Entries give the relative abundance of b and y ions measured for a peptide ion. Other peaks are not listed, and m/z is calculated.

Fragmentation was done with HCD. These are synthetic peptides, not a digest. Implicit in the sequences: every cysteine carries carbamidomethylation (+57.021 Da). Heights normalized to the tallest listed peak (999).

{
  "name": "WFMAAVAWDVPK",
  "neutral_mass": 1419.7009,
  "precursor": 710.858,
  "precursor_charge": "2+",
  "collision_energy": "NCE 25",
  "peaks": [[147.11, 19, "y1"], [244.17, 337, "y2"], [334.15, 644, "b2"], [343.23, 52, "y3"], [458.26, 59, "y4"], [465.20, 185, "b3"], [536.23, 108, "b4"], [544.28, 25, "y10^2"], [607.27, 99, "b5"], [644.34, 159, "y5"], [706.34, 99, "b6"], [715.38, 360, "y6"], [777.38, 22, "b7"], [814.45, 351, "y7"], [885.48, 411, "y8"], [956.52, 506, "y9"], [963.45, 17, "b8"], [1078.48, 21, "b9"], [1087.56, 999, "y10"], [1177.55, 24, "b10"], [1234.63, 173, "y11"]]
}

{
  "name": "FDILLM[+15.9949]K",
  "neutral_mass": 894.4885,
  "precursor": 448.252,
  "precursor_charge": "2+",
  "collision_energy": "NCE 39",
  "peaks": [[147.11, 999, "y1"], [263.10, 835, "b2"], [294.15, 576, "y2"], [376.19, 550, "b3"], [407.23, 370, "y3"], [520.32, 222, "y4"], [633.40, 104, "y5"]]
}

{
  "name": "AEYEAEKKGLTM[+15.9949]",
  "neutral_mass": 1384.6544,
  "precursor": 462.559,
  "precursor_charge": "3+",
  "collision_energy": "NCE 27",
  "peaks": [[166.05, 99, "y1"], [201.09, 199, "b2"], [267.10, 36, "y2"], [364.15, 24, "b3"], [447.24, 109, "y8^2"], [493.19, 16, "b4"], [511.76, 94, "y9^2"], [565.30, 28, "y5"], [593.29, 999, "y10^2"], [657.82, 365, "y11^2"], [693.40, 39, "y6"], [822.44, 32, "y7"], [893.48, 99, "y8"], [1022.52, 28, "y9"]]
}

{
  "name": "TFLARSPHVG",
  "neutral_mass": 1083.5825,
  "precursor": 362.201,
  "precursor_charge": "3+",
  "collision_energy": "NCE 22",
  "peaks": [[175.11, 63, "y2"], [249.12, 91, "b2"], [312.17, 7, "y3"], [326.68, 7, "y6^2"], [362.20, 228, "y7^2"], [387.22, 3, "b7^2"], [409.22, 10, "y4"], [418.74, 999, "y8^2"], [455.75, 47, "b8^2"], [492.27, 527, "y9^2"], [496.25, 5, "y5"], [652.35, 7, "y6"], [676.38, 4, "b6"], [723.39, 23, "y7"], [836.47, 4, "y8"]]
}

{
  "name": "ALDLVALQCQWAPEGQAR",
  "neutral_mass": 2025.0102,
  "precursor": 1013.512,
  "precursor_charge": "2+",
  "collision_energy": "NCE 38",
  "peaks": [[175.12, 235, "y1"], [185.13, 174, "b2"], [246.16, 55, "y2"], [300.16, 999, "b3"], [374.21, 9, "y3"], [413.24, 205, "b4"], [431.24, 308, "y4"], [512.31, 109, "b5"], [560.28, 29, "y5"], [583.34, 109, "b6"], [657.33, 737, "y6"], [696.43, 22, "b7"], [728.37, 373, "y7"], [914.45, 211, "y8"], [984.52, 81, "b9"], [1042.51, 118, "y9"], [1202.54, 263, "y10"], [1330.60, 213, "y11"], [1443.68, 148, "y12"], [1514.72, 215, "y13"], [1613.79, 34, "y14"]]
}

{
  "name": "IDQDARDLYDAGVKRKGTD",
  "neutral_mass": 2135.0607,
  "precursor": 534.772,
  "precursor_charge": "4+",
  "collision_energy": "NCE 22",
  "peaks": [[134.04, 4, "y1"], [229.12, 99, "b2"], [350.17, 5, "b6^2"], [357.18, 10, "b3"], [407.69, 6, "b7^2"], [430.75, 2, "y8^2"], [464.23, 10, "b8^2"], [466.27, 99, "y9^2"], [472.20, 56, "b4"], [523.78, 24, "y10^2"], [531.95, 8, "y14^3"], [555.63, 283, "y15^3"], [593.97, 76, "y16^3"], [603.28, 27, "b10^2"], [605.31, 29, "y11^2"], [636.66, 544, "y17^3"], [675.00, 999, "y18^3"], [719.37, 4, "y13^2"]]
}

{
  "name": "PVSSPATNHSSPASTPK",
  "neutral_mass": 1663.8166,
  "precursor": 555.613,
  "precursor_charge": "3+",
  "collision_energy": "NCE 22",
  "peaks": [[197.13, 218, "b2"], [244.17, 19, "y2"], [284.16, 25, "b3"], [371.19, 29, "b4"], [489.74, 41, "b10^2"], [647.82, 119, "y13^2"], [691.34, 126, "y14^2"], [734.85, 999, "y15^2"], [774.40, 41, "y8"], [784.39, 112, "y16^2"]]
}

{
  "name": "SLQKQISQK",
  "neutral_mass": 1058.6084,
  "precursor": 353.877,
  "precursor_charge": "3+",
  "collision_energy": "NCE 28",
  "peaks": [[147.11, 939, "y1"], [201.12, 417, "b2"], [275.17, 135, "y2"], [329.18, 101, "b3"], [349.71, 82, "b6^2"], [362.20, 999, "y3"], [366.22, 114, "y6^2"], [430.25, 116, "y7^2"], [457.28, 102, "b4"], [475.29, 409, "y4"], [585.34, 350, "b5"], [603.35, 356, "y5"], [731.44, 191, "y6"]]
}

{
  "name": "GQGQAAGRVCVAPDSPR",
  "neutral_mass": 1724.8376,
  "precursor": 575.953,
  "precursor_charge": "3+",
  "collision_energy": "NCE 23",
  "peaks": [[186.09, 247, "b2"], [243.11, 40, "b3"], [286.15, 75, "y5^2"], [321.66, 32, "y6^2"], [359.20, 51, "y3"], [363.69, 11, "b8^2"], [371.17, 49, "b4"], [413.22, 10, "b9^2"], [442.20, 39, "b5"], [451.21, 7, "y8^2"], [474.23, 7, "y4"], [493.24, 51, "b10^2"], [500.75, 7, "y9^2"], [513.24, 28, "b6"], [542.77, 68, "b11^2"], [571.28, 287, "y5"], [578.29, 127, "b12^2"], [578.80, 76, "y10^2"], [607.31, 238, "y11^2"], [642.32, 105, "y6"], [642.83, 300, "y12^2"], [678.35, 490, "y13^2"], [741.39, 62, "y7"], [742.38, 141, "y14^2"], [770.89, 999, "y15^2"], [825.43, 8, "b9"], [901.42, 27, "y8"], [1000.49, 7, "y9"], [1155.57, 11, "b12"], [1156.59, 8, "y10"]]
}

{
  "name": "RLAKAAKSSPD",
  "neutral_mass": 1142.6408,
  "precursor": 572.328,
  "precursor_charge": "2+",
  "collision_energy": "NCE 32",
  "peaks": [[134.04, 220, "y1"], [231.10, 999, "y2"], [318.13, 187, "y3"], [370.25, 80, "b7^2"], [457.28, 340, "b9^2"], [739.49, 217, "b7"], [826.53, 101, "b8"], [913.56, 268, "b9"]]
}

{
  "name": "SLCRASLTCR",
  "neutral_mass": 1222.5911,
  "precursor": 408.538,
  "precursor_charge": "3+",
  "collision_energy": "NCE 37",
  "peaks": [[175.12, 749, "y1"], [201.12, 167, "b2"], [335.15, 151, "y2"], [432.23, 68, "y7^2"], [436.20, 437, "y3"], [512.24, 999, "y8^2"], [517.26, 50, "b4"], [549.28, 171, "y4"], [568.79, 206, "y9^2"], [588.29, 205, "b5"], [675.32, 81, "b6"], [707.35, 417, "y6"]]
}

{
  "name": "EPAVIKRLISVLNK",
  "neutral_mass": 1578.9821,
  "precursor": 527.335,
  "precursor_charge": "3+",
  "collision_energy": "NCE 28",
  "peaks": [[147.11, 327, "y1"], [227.10, 30, "b2"], [261.16, 164, "y2"], [298.14, 28, "b3"], [374.24, 44, "y3"], [397.21, 19, "b4"], [471.81, 141, "y8^2"], [473.31, 31, "y4"], [535.86, 547, "y9^2"], [560.34, 205, "y5"], [592.40, 999, "y10^2"], [603.88, 16, "b11^2"], [641.93, 250, "y11^2"], [660.42, 32, "b12^2"], [673.42, 44, "y6"], [677.45, 525, "y12^2"], [717.45, 196, "b13^2"], [725.98, 59, "y13^2"], [786.51, 37, "y7"]]
}

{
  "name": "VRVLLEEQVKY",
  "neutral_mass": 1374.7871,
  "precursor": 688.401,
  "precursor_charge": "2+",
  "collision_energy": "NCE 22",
  "peaks": [[182.08, 65, "y1"], [256.18, 19, "b2"], [310.18, 521, "y2"], [409.24, 68, "y3"], [420.25, 34, "b7^2"], [468.33, 53, "b4"], [484.28, 145, "b8^2"], [533.82, 89, "b9^2"], [537.30, 47, "y4"], [581.41, 76, "b5"], [597.86, 226, "b10^2"], [666.35, 85, "y5"], [710.46, 183, "b6"], [795.39, 36, "y6"], [839.50, 135, "b7"], [908.47, 25, "y7"], [967.56, 346, "b8"], [1066.63, 999, "b9"], [1120.62, 32, "y9"], [1194.72, 27, "b10"]]
}

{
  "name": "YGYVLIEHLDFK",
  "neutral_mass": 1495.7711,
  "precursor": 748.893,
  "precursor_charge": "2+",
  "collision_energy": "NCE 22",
  "peaks": [[147.11, 151, "y1"], [294.18, 999, "y2"], [384.16, 480, "b3"], [596.31, 241, "b5"], [667.36, 235, "y11^2"], [709.39, 217, "b6"], [788.39, 260, "y6"], [901.48, 756, "y7"], [1014.56, 928, "y8"], [1113.63, 170, "y9"], [1203.60, 716, "b10"]]
}